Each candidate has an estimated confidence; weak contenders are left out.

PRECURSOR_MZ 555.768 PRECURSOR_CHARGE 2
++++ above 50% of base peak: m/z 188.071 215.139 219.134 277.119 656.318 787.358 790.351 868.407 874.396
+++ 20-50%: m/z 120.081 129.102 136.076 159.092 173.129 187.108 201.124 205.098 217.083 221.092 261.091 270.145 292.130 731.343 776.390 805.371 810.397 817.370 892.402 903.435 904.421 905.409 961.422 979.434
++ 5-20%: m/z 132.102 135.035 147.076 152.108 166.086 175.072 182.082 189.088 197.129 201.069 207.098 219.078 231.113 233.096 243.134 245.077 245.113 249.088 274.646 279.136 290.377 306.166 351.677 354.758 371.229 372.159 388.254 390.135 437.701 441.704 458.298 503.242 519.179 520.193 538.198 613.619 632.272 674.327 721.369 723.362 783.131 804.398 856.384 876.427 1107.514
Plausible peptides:
* EIM[+15.9949]RAGMSSL - confident
Formula: C44H79N13O16S2; Monoisotopic mass: 1109.5209 Da; Bonds covered: 6 of 9; Order not fixed by the main ion series: E1-I2, R4-G6
Fragment assignments: 787.358: b7-H2O | 656.318: b6-H2O | 868.407: y8 | 219.134: y2 | 874.396: b8-H2O | 215.139: a2 | 979.434: b9 | 805.371: b7 | 892.402: b8 | 961.422: b9-H2O | 201.124: y2-H2O | 306.166: y3 | 437.701: b8-H2O++ | 243.134: b2 | 132.102: y1 | 721.369: y7 | 674.327: b6 | 372.159: b3-H2O

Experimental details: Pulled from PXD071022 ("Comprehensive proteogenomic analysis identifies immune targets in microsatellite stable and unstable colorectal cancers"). Species: Homo sapiens. Recorded for this sample: material: primary tumor tissue (large intestine); clinical group: colorectal adenocarcinoma; extract: HLA class I peptides (W6/32 immunoprecipitation). Digestion protocol: none (no protease). The measurements were made on Orbitrap Ascend.